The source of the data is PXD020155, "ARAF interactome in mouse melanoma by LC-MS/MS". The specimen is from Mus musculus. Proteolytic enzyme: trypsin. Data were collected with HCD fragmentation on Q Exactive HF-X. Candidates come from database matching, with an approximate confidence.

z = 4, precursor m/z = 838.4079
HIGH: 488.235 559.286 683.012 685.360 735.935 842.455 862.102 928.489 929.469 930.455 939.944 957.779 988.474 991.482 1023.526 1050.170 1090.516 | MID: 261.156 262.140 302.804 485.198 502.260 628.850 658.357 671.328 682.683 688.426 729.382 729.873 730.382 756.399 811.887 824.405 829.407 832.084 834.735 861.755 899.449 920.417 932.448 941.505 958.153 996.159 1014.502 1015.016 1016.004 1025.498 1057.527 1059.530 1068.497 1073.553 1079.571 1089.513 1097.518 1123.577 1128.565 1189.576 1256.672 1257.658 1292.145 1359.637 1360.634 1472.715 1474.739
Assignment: GRVTAAEATAETGSGLPGAGSDLAVTGSDAVGPGSGGK, carrying a sodium ion in place of a proton (+21.982 Da) at an undetermined site
Chance of being right: 0.40
Ions assigned: [(261.156, "y3"), (502.260, "y6"), (559.286, "y7"), (658.357, "y8"), (671.328, "b15-H2O^2"), (685.360, "b7"), (729.382, "y9"), (756.399, "b8"), (928.489, "b10"), (939.944, "y22^2"), (988.474, "y12"), (1016.004, "y24-H2O^2"), (1057.527, "b11"), (1068.497, "y25^2"), (1089.513, "y13"), (1090.516, "y13 M+1"), (1359.637, "b15"), (1360.634, "b15 M+1"), (1472.715, "b16")]